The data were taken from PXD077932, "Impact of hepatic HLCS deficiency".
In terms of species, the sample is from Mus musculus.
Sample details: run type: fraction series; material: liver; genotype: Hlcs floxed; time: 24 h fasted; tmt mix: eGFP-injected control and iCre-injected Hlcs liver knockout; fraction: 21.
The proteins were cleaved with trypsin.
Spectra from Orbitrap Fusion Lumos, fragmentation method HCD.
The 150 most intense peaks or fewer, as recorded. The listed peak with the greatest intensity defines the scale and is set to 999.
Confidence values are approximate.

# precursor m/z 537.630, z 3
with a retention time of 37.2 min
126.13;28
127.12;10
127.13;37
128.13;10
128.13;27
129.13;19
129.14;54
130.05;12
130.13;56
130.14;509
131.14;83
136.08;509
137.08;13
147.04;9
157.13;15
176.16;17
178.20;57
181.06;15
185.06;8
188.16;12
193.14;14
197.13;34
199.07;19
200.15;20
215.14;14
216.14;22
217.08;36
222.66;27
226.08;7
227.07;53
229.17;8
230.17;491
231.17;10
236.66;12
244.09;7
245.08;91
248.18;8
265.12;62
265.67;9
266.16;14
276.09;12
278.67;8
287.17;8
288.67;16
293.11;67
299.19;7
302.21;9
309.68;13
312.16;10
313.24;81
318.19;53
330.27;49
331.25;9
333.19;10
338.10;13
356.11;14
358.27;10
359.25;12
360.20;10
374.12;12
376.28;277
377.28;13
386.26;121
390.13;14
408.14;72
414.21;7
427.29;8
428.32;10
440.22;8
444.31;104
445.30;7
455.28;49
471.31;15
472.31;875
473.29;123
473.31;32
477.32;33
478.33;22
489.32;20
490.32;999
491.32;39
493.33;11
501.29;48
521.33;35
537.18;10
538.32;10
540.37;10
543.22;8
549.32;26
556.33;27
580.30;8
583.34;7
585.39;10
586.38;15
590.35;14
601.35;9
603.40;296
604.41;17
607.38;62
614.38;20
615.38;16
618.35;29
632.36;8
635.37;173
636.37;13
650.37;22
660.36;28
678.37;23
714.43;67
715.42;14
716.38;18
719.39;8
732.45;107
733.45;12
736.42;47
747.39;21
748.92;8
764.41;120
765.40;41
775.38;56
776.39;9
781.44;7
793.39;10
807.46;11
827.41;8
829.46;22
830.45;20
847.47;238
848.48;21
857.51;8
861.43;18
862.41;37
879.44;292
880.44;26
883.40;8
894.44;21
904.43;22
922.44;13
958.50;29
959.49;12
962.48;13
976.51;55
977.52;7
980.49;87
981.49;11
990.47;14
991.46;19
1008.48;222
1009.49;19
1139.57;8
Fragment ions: y1 376.28; y2 490.32; y3 603.40; y3++ 302.21; y4 732.45; y5 847.47; y6 976.51; y7 1139.57; y8++ 748.92; b2 472.31; b2++ 236.66; b3 635.37; b3++ 318.19; b4 764.41; b5 879.44; b5++ 440.22; b6 1008.48; y1-H2O 358.27; y1-NH3 359.25; y2-NH3 473.29; y3-H2O 585.39; y3-NH3 586.38; y4-H2O 714.43; y4-NH3 715.42; y5-H2O 829.46; y5-NH3 830.45; y6-H2O 958.50; y6-NH3 959.49; b2-NH3 455.28; b3-NH3 618.35; b3-NH3++ 309.68; b4-NH3 747.39; b5-H2O 861.43; b5-NH3 862.41; b6-H2O 990.47; b6-NH3 991.46; a2 444.31; a3 607.38; a4 736.42; a6 980.49; int ED-CO 217.08; int ED-H2O 227.07; int ED 245.08; int YE-CO 265.12; int YE 293.11; int EDE-H2O 356.11; int EDE 374.12; int YED-H2O 390.13; int YED 408.14; int K(+229.16)Y-CO 493.33; int K(+229.16)Y 521.33; int YEDE 537.18; int K(+229.16)YE-H2O 632.36; int K(+229.16)YE 650.37; int K(+229.16)YED 765.40; Y immonium 136.08; whole tag 230.17; tag reporter 126.13; tag reporter 127.12; tag reporter 127.13; tag reporter 128.13; tag reporter 128.13; tag reporter 129.13; tag reporter 129.14; tag reporter 130.13; tag reporter 130.14; tag reporter 131.14; Y immonium isotope 137.08; whole tag isotope 231.17; y1 isotope 377.28; b2 isotope 473.31; y2 isotope 491.32; y3 isotope 604.41; b3 isotope 636.37; y4 isotope 733.45; y5 isotope 848.48; b5 isotope 880.44; y6 isotope 977.52; a6 isotope 981.49; b6 isotope 1009.49
Proposed peptide: NK(+229.16)YEDEINK(+229.16)
P(correct): 99%
Could also be: none in contention
PTMs: a TMT 6/10/11-plex tag on K2 and a TMT 6/10/11-plex tag on K9; Chemical formula: C65[13C]8H117N15[15N]2O23; Monoisotopic mass: 1609.8717 Da; Bond coverage: 8 of 8; Residues the ladder does not order: none